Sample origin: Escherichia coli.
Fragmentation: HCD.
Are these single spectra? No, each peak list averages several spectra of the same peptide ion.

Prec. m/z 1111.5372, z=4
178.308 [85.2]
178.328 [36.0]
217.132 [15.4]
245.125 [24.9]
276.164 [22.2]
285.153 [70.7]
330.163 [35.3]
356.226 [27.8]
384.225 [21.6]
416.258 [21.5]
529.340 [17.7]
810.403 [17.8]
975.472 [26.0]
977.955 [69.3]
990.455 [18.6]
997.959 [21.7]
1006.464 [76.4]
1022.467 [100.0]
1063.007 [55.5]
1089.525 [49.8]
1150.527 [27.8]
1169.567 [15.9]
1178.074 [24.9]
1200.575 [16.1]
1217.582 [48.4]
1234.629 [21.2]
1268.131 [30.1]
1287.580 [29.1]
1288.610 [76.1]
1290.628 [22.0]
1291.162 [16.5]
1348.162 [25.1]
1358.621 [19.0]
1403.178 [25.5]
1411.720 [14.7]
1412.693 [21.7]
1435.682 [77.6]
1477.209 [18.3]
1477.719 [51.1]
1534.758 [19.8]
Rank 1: E(-18.01)VVN(+0.98)YC(+57.02)TEAPFIQTLC(+57.02)PTLVLGPGSINQAHQPDEYLETR (0.90)
Elemental formula: C196H300N50O64S2; Share of listed intensity explained: 32%; From protein: Acetylornithine deacetylase (argE, P23908); Location: 326-364; Species: Escherichia coli
Explained peaks:
1022.467	y8
1006.464	y18++
977.955	y17++
1063.007	y19++
1268.131	y23++
1287.580	y10
1150.527	y9
276.164	y2
997.959	y18-NH3++
1358.621	y11